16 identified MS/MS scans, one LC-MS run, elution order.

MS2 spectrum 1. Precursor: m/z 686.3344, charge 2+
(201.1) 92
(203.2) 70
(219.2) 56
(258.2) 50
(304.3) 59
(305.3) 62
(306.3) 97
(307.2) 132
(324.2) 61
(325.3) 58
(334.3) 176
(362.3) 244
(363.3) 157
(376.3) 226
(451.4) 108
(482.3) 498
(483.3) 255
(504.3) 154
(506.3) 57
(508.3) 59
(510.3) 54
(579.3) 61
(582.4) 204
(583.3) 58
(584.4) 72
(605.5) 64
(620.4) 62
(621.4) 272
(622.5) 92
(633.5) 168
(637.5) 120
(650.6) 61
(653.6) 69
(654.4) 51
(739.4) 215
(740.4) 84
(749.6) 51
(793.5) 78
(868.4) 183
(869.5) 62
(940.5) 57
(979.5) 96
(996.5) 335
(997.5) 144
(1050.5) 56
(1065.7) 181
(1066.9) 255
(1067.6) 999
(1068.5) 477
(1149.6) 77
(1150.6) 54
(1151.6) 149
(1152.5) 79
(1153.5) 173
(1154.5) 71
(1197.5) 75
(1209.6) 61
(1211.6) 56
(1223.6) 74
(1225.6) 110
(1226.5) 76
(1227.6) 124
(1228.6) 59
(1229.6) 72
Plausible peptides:
1. (itraq8)-AQEC(cam)FQER	99%
Calculated mass: 1370.6556 Da
Precursor mass error: -1.0 ppm
Precursor neutral mass: 1370.654 Da
Residues whose order the peaks leave open: none
Annotated peaks: y2 at 304.3, b1 at 376.3, b2 at 504.3, y4 at 579.3, a3 at 605.5, b3 at 633.5, y5 at 739.4, y5 13C at 740.4, b4 at 793.5, y6 at 868.4, y6 13C at 869.5, b5 at 940.5, y7-NH3 at 979.5, y7 at 996.5, y7 13C at 997.5, b6-H2O at 1050.5, b7 at 1197.5

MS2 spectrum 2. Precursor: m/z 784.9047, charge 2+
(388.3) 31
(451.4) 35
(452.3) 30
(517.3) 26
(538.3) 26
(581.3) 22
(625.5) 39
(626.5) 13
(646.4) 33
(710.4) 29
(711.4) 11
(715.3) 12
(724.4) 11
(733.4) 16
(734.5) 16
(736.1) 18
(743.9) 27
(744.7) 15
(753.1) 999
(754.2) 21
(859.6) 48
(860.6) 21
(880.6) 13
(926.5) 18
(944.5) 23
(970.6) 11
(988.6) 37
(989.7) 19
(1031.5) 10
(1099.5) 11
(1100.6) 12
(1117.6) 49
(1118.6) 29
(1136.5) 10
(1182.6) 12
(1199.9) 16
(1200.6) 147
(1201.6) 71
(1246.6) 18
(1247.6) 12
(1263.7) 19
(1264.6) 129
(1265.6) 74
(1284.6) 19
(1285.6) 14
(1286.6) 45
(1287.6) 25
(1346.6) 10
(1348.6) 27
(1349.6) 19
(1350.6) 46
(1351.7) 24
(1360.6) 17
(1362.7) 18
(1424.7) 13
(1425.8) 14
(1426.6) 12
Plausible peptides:
1. (itraq8)-M(ox)EESFSSK(itraq8)	90%
Calculated mass: 1567.8013 Da
Precursor mass error: -4.1 ppm
Precursor neutral mass: 1567.795 Da
Residues whose order the peaks leave open: S4-F5
Annotated peaks: y1 at 451.4, b1 at 452.3, y2 at 538.3, b2 at 581.3, y3 at 625.5, y3 13C at 626.5, b3 at 710.4, b3 13C at 711.4, y5 at 859.6, y5 13C at 860.6, b5 at 944.5, y6 at 988.6, y6 13C at 989.7, b6 at 1031.5, y7 at 1117.6, b7 at 1118.6

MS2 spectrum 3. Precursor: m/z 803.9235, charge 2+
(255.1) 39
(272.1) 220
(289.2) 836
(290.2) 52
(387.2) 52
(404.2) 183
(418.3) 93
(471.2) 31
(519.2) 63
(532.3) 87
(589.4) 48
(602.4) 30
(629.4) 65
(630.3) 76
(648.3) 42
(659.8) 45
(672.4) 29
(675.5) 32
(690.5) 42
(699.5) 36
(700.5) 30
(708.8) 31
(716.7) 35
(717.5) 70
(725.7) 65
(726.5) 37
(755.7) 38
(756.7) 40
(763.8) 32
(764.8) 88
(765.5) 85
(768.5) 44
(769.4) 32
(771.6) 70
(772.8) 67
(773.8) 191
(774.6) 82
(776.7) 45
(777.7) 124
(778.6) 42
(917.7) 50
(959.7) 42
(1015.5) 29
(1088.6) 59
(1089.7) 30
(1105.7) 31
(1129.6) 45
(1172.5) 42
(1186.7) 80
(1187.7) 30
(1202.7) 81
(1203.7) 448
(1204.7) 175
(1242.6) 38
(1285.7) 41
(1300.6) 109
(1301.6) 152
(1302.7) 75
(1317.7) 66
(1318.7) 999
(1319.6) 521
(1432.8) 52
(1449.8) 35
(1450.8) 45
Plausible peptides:
1. (itraq8)-LNGTLREDDNR	99%
Calculated mass: 1605.8378 Da
Precursor mass error: -3.3 ppm
Precursor neutral mass: 1605.832 Da
Residues whose order the peaks leave open: L5-R6
Annotated peaks: y2-NH3 at 272.1, y2 at 289.2, y3-NH3 at 387.2, y3 at 404.2, b1 at 418.3, y4 at 519.2, b2 at 532.3, b3 at 589.4, y5-H2O at 630.3, y5 at 648.3, b4-H2O at 672.4, b4 at 690.5, b6 at 959.7, b7 at 1088.6, b7 13C at 1089.7, y10-NH3 at 1172.5, b8-NH3 at 1186.7, b8-NH3 13C at 1187.7, b8 at 1203.7, b8 13C at 1204.7, b9-H2O at 1300.6, b9-NH3 at 1301.6, b9-NH3 13C at 1302.7, b9 at 1318.7, b9 13C at 1319.6, b10 at 1432.8

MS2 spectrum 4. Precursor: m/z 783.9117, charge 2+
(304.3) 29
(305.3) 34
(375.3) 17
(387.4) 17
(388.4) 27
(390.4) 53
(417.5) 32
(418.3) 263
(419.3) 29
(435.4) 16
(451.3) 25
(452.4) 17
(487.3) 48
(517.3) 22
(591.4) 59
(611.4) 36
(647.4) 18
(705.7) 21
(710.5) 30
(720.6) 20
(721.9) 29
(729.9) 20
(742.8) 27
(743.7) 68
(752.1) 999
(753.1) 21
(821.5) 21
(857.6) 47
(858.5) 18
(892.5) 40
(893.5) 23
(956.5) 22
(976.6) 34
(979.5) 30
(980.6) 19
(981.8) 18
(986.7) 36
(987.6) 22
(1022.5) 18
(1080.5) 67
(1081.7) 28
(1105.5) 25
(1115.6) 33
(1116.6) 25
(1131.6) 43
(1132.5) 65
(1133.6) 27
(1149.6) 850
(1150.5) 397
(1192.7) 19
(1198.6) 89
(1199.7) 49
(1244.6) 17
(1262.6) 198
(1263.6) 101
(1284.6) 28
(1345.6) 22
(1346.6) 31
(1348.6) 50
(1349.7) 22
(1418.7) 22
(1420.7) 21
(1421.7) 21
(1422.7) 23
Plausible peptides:
1. (itraq8)-M(ox)EEFVC(cam)K(itraq8)	90%
Calculated mass: 1565.8043 Da
Precursor mass error: +2.9 ppm
Precursor neutral mass: 1565.809 Da
Residues whose order the peaks leave open: E3-V5
Annotated peaks: y1 at 451.3, y2 at 611.4, b5 at 956.5, y5 at 986.7, y5 13C at 987.6, y6 at 1115.6

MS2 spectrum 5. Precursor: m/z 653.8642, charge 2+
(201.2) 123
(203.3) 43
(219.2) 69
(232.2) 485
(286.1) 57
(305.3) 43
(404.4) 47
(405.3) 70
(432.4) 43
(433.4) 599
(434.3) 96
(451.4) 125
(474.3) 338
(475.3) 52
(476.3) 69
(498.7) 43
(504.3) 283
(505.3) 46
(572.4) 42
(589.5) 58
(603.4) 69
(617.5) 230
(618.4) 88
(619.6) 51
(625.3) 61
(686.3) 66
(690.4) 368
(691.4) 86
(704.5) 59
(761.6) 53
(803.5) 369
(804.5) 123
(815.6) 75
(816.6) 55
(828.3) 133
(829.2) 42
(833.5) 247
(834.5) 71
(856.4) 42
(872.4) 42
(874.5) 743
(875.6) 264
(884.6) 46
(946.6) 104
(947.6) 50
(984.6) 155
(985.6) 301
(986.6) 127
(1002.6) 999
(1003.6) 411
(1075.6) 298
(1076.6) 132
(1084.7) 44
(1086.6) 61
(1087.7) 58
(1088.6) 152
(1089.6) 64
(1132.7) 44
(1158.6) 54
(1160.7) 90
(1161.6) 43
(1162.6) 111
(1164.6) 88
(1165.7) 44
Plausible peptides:
1. (itraq8)-QALSEIEGR	99%
Calculated mass: 1305.7195 Da
Precursor mass error: -4.3 ppm
Precursor neutral mass: 1305.714 Da
Residues whose order the peaks leave open: none
Annotated peaks: y2 at 232.2, a1 at 405.3, b1 at 433.4, b1 13C at 434.3, y4 at 474.3, y4 13C at 475.3, a2 at 476.3, b2 at 504.3, b2 13C at 505.3, a3 at 589.5, y5 at 603.4, b3 at 617.5, b3 13C at 618.4, y6 at 690.4, y6 13C at 691.4, b4 at 704.5, y7 at 803.5, y7 13C at 804.5, b5-H2O at 815.6, b5 at 833.5, b5 13C at 834.5, y8 at 874.5, y8 13C at 875.6, b6 at 946.6, b6 13C at 947.6, b7 at 1075.6, b7 13C at 1076.6, b8 at 1132.7

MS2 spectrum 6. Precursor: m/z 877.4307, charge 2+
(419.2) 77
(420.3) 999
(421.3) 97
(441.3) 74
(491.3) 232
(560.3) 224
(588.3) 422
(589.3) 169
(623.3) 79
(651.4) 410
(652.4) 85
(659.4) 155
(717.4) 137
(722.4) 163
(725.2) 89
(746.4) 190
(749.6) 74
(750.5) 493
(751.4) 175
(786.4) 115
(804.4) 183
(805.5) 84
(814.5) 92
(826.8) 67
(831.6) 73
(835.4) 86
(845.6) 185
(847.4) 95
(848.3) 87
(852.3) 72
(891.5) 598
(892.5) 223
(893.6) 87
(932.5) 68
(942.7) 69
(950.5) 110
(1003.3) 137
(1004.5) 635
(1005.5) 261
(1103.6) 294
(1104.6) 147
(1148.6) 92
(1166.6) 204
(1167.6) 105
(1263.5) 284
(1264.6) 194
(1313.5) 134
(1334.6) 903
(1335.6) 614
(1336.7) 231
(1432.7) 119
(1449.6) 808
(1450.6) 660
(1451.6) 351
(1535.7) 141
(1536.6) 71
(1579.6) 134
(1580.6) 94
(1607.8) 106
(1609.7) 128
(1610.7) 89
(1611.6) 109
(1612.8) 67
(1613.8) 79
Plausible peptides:
1. (itraq8)-DAC(cam)VISSEFHER	99%
Calculated mass: 1752.8408 Da
Precursor mass error: +3.5 ppm
Precursor neutral mass: 1752.847 Da
Residues whose order the peaks leave open: H10-R12
Annotated peaks: b1 at 420.3, b1 13C at 421.3, y3 at 441.3, b2 at 491.3, y4 at 588.3, y4 13C at 589.3, a3 at 623.3, b3 at 651.4, b3 13C at 652.4, y5 at 717.4, a4 at 722.4, b4 at 750.5, b4 13C at 751.4, y6-H2O at 786.4, y6 at 804.4, y6 13C at 805.5, b5-H2O at 845.6, y7 at 891.5, y7 13C at 892.5, b6-H2O at 932.5, b6 at 950.5, y8 at 1004.5, y8 13C at 1005.5, y9 at 1103.6, y9 13C at 1104.6, b8-H2O at 1148.6, b8 at 1166.6, b8 13C at 1167.6, y10 at 1263.5, y10 13C at 1264.6, b9 at 1313.5, y11 at 1334.6, y11 13C at 1335.6, b10-H2O at 1432.7

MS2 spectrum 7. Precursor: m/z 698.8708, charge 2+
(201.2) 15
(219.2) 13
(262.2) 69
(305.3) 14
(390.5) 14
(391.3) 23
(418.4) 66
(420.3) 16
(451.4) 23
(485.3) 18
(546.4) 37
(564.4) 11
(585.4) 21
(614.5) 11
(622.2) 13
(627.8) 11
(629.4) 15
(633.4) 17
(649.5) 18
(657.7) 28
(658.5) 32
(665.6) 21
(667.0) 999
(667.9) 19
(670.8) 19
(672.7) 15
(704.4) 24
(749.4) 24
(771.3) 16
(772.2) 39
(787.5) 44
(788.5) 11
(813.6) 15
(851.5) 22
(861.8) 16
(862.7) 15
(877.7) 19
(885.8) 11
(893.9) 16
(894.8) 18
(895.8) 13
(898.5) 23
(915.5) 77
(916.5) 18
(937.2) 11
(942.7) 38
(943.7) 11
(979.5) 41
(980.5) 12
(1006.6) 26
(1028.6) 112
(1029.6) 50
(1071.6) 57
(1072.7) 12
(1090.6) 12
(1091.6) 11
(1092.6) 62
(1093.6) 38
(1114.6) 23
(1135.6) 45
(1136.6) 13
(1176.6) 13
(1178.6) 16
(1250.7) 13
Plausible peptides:
1. (itraq8)-LQM(ox)ALEESR	90%
Calculated mass: 1395.7335 Da
Precursor mass error: -4.6 ppm
Precursor neutral mass: 1395.727 Da
Residues whose order the peaks leave open: A4-E6, S8-R9
Annotated peaks: y2 at 262.2, y3 at 391.3, b1 at 418.4, b2 at 546.4, y6 at 704.4, y7 at 851.5, y8 at 979.5, y8 13C at 980.5, b6 at 1006.6, b7 at 1135.6, b7 13C at 1136.6

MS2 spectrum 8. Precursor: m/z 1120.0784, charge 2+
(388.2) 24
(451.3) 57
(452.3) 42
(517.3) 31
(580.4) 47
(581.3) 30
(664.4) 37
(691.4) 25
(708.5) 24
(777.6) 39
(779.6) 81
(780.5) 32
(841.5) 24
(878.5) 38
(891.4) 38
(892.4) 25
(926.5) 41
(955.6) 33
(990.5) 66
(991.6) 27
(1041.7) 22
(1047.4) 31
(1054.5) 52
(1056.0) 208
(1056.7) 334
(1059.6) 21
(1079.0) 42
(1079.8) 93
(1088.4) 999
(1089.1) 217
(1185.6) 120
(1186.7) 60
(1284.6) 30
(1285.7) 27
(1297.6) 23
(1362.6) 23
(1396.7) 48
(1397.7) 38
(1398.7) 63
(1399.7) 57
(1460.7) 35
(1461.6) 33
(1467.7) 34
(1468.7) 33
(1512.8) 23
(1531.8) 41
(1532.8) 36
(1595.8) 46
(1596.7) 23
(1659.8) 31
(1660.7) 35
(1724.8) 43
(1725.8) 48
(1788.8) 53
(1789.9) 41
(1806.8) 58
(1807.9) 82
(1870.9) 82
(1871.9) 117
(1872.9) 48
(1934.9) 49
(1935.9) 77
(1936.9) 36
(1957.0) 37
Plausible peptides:
1. (itraq8)-M(ox)EM(ox)INVSGYVAQEK(itraq8)	90%
Calculated mass: 2238.1486 Da
Precursor mass error: -2.8 ppm
Precursor neutral mass: 2238.142 Da
Residues whose order the peaks leave open: M3-I4, S7-Y9
Annotated peaks: y1 at 451.3, b1 at 452.3, y2 at 580.4, b2 at 581.3, y3-NH3 at 691.4, y3 at 708.5, y4 at 779.6, y4 13C at 780.5, b4 at 841.5, y5 at 878.5, b5 at 955.6, b6 at 1054.5, y8 at 1185.6, y8 13C at 1186.7, y9 at 1284.6, y9 13C at 1285.7, y10 at 1398.7, y10 13C at 1399.7, b10 at 1460.7, b10 13C at 1461.6, b11 at 1531.8, b11 13C at 1532.8, b12 at 1659.8, b12 13C at 1660.7, b13 at 1788.8, b13 13C at 1789.9

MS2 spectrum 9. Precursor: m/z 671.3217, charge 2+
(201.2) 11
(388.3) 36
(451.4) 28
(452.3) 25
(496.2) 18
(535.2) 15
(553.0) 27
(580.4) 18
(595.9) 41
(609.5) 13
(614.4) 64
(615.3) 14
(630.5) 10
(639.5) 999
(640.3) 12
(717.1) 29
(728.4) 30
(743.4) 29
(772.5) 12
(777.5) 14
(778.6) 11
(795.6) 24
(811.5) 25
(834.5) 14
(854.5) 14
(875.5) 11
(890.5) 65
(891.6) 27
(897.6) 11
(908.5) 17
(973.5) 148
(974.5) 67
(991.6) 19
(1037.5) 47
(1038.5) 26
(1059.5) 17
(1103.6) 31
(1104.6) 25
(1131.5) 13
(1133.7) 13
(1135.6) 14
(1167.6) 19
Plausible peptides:
1. (itraq8)-M(ox)FEFYER	90%
Calculated mass: 1340.6378 Da
Precursor mass error: -6.7 ppm
Precursor neutral mass: 1340.629 Da
Residues whose order the peaks leave open: none
Annotated peaks: b1 at 452.3, y4 at 614.4, y4 13C at 615.3, b3 at 728.4, y5 at 743.4, b4 at 875.5, y6 at 890.5, y6 13C at 891.6, b5 at 1038.5, b6 at 1167.6

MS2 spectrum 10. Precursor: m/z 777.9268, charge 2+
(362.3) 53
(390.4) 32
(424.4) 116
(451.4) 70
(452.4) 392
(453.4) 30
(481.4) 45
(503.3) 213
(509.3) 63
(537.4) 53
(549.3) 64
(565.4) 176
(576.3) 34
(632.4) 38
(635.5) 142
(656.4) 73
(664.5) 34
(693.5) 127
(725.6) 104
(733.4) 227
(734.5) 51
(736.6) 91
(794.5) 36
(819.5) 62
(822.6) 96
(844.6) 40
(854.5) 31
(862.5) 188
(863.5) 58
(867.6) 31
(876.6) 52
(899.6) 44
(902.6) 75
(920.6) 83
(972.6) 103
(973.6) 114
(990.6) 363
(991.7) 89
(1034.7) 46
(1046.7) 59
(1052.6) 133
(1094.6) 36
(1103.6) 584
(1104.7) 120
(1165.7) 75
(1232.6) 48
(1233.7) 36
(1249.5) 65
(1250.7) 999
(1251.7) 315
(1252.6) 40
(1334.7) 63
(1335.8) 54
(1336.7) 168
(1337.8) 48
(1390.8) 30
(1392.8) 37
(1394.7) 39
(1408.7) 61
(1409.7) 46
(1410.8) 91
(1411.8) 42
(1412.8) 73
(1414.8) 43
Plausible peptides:
1. (itraq8)-FIQETELSQR	99%
Calculated mass: 1553.8356 Da
Precursor mass error: +2.2 ppm
Precursor neutral mass: 1553.839 Da
Residues whose order the peaks leave open: S8-R10
Annotated peaks: y3 at 390.4, a1 at 424.4, b1 at 452.4, b1 13C at 453.4, y4 at 503.3, a2 at 537.4, b2 at 565.4, y5 at 632.4, b3 at 693.5, y6 at 733.4, y6 13C at 734.5, a4 at 794.5, b4 at 822.6, y7 at 862.5, y7 13C at 863.5, y8-H2O at 972.6, y8-NH3 at 973.6, y8 at 990.6, y8 13C at 991.7, b6-H2O at 1034.7, b6 at 1052.6, y9 at 1103.6, y9 13C at 1104.7, b7 at 1165.7

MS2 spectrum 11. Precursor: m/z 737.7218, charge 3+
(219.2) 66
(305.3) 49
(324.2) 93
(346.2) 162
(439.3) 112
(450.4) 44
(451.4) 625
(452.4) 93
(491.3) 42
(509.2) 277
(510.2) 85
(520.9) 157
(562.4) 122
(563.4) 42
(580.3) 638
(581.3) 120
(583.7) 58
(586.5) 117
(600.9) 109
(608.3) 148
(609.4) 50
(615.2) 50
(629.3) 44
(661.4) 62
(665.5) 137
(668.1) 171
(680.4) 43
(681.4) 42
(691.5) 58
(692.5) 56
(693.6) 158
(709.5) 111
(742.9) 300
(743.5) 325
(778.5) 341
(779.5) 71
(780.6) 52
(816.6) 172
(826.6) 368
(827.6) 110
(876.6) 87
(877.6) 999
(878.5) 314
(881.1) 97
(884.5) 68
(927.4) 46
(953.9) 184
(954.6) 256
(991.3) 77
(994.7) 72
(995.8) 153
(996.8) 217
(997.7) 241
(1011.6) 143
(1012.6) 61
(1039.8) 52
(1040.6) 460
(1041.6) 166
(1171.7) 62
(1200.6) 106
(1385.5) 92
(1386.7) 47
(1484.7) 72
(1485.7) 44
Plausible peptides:
1. (itraq8)-SSGEIVYC(cam)GQVFEK(itraq8)	99%
Calculated mass: 2210.1503 Da
Precursor mass error: -3.0 ppm
Precursor neutral mass: 2210.144 Da
Residues whose order the peaks leave open: S1-E4
Annotated peaks: b6(2+) at 439.3, y1 at 451.4, y1 13C at 452.4, b7(2+) at 520.9, y2-H2O at 562.4, y2 at 580.3, y2 13C at 581.3, y7(2+) at 586.5, b8(2+) at 600.9, b9(2+) at 629.3, b4 at 665.5, y8(2+) at 668.1, b10(2+) at 693.6, y3-H2O at 709.5, b11(2+) at 742.9, b5 at 778.5, b5 13C at 779.5, b12(2+) at 816.6, y4 at 826.6, y4 13C at 827.6, b6 at 877.6, b6 13C at 878.5, b13(2+) at 881.1, y5 at 954.6, y6 at 1011.6, y6 13C at 1012.6, b7 at 1040.6, b7 13C at 1041.6, y7 at 1171.7, b8 at 1200.6, b11 at 1484.7, b11 13C at 1485.7

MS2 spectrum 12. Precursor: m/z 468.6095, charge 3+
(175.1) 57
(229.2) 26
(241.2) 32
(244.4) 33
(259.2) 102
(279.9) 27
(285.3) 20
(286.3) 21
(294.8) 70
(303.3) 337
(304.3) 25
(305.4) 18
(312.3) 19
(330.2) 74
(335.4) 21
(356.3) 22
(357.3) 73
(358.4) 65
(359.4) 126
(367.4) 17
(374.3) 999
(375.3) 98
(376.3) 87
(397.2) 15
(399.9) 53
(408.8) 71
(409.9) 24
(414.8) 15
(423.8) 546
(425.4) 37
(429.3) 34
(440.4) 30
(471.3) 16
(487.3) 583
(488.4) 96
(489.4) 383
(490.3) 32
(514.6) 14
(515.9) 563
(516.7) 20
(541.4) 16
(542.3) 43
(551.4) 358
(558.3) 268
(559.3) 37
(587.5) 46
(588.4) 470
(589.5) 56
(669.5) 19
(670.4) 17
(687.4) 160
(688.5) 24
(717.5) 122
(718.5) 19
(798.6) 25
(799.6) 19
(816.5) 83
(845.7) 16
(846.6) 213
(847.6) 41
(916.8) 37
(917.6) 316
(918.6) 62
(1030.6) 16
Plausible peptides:
1. (itraq8)-ALVEEALAQR	99%
Calculated mass: 1402.8087 Da
Precursor mass error: -1.4 ppm
Precursor neutral mass: 1402.807 Da
Residues whose order the peaks leave open: A1-L2
Annotated peaks: y1 at 175.1, y4(2+) at 244.4, y5(2+) at 279.9, y2-NH3 at 286.3, y2 at 303.3, y6-H2O(2+) at 335.4, y3-H2O at 356.3, y3-NH3 at 357.3, b4(2+) at 359.4, y3 at 374.3, y3 13C at 375.3, y7(2+) at 408.8, b5(2+) at 423.8, y4 at 487.3, y4 13C at 488.4, b2 at 489.4, b2 13C at 490.3, b7(2+) at 515.9, b8(2+) at 551.4, y5 at 558.3, y5 13C at 559.3, b3 at 588.4, b3 13C at 589.5, y6 at 687.4, y6 13C at 688.5, b4 at 717.5, b4 13C at 718.5, y7 at 816.5, b5 at 846.6, b5 13C at 847.6, b6 at 917.6, b6 13C at 918.6, b7 at 1030.6

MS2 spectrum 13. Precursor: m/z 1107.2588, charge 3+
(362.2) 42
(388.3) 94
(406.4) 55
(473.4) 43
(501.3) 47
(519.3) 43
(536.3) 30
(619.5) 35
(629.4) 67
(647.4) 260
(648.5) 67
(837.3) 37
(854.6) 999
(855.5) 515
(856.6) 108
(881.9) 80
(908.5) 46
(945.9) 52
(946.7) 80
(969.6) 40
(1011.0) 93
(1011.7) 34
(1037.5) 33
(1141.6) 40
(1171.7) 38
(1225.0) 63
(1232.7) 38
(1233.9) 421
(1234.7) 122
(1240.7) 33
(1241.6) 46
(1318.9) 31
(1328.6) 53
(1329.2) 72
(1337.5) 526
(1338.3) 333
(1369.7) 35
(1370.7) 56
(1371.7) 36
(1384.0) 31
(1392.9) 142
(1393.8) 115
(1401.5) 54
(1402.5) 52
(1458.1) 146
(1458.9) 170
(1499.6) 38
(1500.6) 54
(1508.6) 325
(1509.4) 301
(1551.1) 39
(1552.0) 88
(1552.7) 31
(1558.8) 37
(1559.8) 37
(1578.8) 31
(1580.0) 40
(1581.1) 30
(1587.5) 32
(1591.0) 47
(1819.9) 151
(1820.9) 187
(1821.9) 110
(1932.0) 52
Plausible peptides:
1. (itraq8)-TLQPNSLLEEEHVREVATDGLLQGNPR	99%
Calculated mass: 3318.7475 Da
Precursor mass error: +2.1 ppm
Precursor neutral mass: 3318.755 Da
Residues whose order the peaks leave open: P4-L8, H12-R14, A17-T18, G20-L21, L22-R27
Annotated peaks: b1 at 406.4, b2-H2O at 501.3, b2 at 519.3, a3 at 619.5, b3-H2O at 629.4, b3 at 647.4, b3 13C at 648.5, y8 at 854.6, y8 13C at 855.5, y16(2+) at 881.9, y9 at 969.6, y18(2+) or b25-H2O(3+) at 1011.0, y11 at 1141.6, b8 at 1171.7, b19(2+) at 1233.9, y12 at 1240.7, b21(2+) at 1318.9, y24(2+) at 1337.5, y13 at 1369.7, y25(2+) at 1401.5, y26(2+) at 1458.1, b24-H2O(2+) at 1458.9, b11 at 1558.8, b11 13C at 1559.8

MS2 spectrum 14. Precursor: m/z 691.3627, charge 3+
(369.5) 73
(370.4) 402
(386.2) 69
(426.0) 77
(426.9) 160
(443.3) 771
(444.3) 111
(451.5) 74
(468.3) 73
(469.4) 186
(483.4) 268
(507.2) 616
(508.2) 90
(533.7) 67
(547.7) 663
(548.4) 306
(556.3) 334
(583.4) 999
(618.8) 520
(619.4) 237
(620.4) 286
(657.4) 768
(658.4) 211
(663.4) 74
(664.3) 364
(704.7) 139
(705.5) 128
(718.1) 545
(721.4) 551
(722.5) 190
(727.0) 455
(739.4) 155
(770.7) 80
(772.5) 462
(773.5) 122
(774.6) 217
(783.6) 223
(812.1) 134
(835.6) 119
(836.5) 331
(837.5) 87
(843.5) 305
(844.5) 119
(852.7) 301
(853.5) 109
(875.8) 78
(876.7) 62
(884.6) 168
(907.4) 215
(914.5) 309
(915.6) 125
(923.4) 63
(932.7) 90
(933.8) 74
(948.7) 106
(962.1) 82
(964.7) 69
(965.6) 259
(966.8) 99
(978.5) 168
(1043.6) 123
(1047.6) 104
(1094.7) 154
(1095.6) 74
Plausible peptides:
1. (itraq8)-YRDLIEAADTIGQM(ox)R	99%
Calculated mass: 2071.0675 Da
Precursor mass error: -0.6 ppm
Precursor neutral mass: 2071.066 Da
Residues whose order the peaks leave open: R2-D3, Q13-R15
Annotated peaks: b3(2+) at 370.4, b4(2+) at 426.9, b1 at 468.3, b5(2+) at 483.4, y4 at 507.2, y4 13C at 508.2, b7(2+) at 583.4, b8(2+) at 618.8, y5 at 620.4, b10-H2O(2+) at 718.1, y6 at 721.4, b10(2+) at 727.0, b3 at 739.4, b11-H2O(2+) at 774.6, b11(2+) at 783.6, b12(2+) at 812.1, b4-NH3 at 835.6, y7 at 836.5, y7 13C at 837.5, b4 at 852.7, b4 13C at 853.5, y8 at 907.4, b5 at 965.6, b5 13C at 966.8, y9 at 978.5, b6 at 1094.7, b6 13C at 1095.6

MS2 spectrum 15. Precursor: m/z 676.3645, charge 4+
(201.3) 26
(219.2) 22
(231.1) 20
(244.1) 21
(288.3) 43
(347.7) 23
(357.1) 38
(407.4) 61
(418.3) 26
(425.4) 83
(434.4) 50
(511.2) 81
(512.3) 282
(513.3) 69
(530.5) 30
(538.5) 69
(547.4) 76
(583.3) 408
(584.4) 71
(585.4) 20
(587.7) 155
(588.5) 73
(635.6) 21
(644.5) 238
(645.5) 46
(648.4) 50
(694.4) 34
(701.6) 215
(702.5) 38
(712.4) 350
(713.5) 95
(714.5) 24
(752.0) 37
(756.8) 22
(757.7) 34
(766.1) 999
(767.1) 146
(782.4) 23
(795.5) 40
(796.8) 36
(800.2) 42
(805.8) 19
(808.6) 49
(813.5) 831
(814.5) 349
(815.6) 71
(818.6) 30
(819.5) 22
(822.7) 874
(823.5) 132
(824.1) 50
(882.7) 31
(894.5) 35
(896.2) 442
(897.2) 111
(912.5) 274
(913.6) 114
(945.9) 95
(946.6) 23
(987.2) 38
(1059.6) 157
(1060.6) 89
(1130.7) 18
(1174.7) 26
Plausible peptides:
1. (itraq8)-EIDRQEVINELFVTEASHLR	99%
Calculated mass: 2701.4342 Da
Precursor mass error: -2.0 ppm
Precursor neutral mass: 2701.429 Da
Residues whose order the peaks leave open: D3-R4, Q5-E6, L19-R20
Annotated peaks: y2 at 288.3, y3 at 425.4, b1 at 434.4, y4 at 512.3, y4 13C at 513.3, b6(2+) at 538.5, b2 at 547.4, y5 at 583.3, y5 13C at 584.4, b7(2+) at 587.7, b8(2+) at 644.5, y6-H2O at 694.4, b9(2+) at 701.6, y6 at 712.4, y6 13C at 713.5, b10(2+) at 766.1, y7-H2O at 795.5, y7 at 813.5, b4 at 818.6, b11(2+) at 822.7, y8-H2O at 894.5, b12(2+) at 896.2, y8 at 912.5, y8 13C at 913.6, b13(2+) at 945.9, y9 at 1059.6, b7 at 1174.7

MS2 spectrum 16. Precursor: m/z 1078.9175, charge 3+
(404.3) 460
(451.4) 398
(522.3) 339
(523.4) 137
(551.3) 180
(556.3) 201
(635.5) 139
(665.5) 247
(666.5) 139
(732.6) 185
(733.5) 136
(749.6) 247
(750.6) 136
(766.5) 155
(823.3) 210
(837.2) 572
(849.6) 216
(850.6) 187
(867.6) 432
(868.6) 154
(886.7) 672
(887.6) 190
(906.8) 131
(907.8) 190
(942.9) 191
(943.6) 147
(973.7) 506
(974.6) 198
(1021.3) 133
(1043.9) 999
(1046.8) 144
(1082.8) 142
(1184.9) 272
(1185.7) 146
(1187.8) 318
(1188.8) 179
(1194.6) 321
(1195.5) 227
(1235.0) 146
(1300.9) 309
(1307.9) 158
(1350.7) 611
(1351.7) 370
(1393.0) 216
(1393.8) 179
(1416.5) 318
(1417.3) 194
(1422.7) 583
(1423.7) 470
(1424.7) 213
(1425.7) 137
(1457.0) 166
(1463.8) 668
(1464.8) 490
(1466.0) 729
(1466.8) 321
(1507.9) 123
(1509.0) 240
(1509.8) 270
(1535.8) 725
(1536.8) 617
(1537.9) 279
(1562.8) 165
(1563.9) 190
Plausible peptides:
1. (itraq8)-VFNTTPDDLDLHVIYDVSHNIAK(itraq8)	99%
Calculated mass: 3233.7182 Da
Precursor mass error: +3.9 ppm
Precursor neutral mass: 3233.731 Da
Residues whose order the peaks leave open: P6-D8, L9-D10, D16-V17, S18-H19
Annotated peaks: b1 at 404.3, y1 at 451.4, y2 at 522.3, b2 at 551.3, y3 at 635.5, b3 at 665.5, b3 13C at 666.5, y10(2+) at 732.6, y4 at 749.6, y4 13C at 750.6, b4 at 766.5, b12(2+) at 837.2, b5-H2O at 849.6, b5 at 867.6, b5 13C at 868.6, y5 or b13(2+) at 886.7, b14(2+) at 942.9, y6 at 973.7, y6 13C at 974.6, y15(2+) at 1021.3, y18(2+) at 1184.9, y8 at 1187.8, y8 13C at 1188.8, b8 at 1194.6, b8 13C at 1195.5, b20(2+) at 1300.9, y9 at 1350.7, y9 13C at 1351.7, b22(2+) at 1393.0, y22(2+) at 1416.5, b10 at 1422.7, b10 13C at 1423.7, y10 at 1463.8, y10 13C at 1464.8, b11 at 1535.8, b11 13C at 1536.8, y11 at 1562.8, y11 13C at 1563.9

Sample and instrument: The sample was prepared from Rattus rattus. The proteins were cleaved with trypsin. Instrument: LTQ Orbitrap Velos (fragmentation by CID). MS2 resolution: low (0.5 m/z tolerance).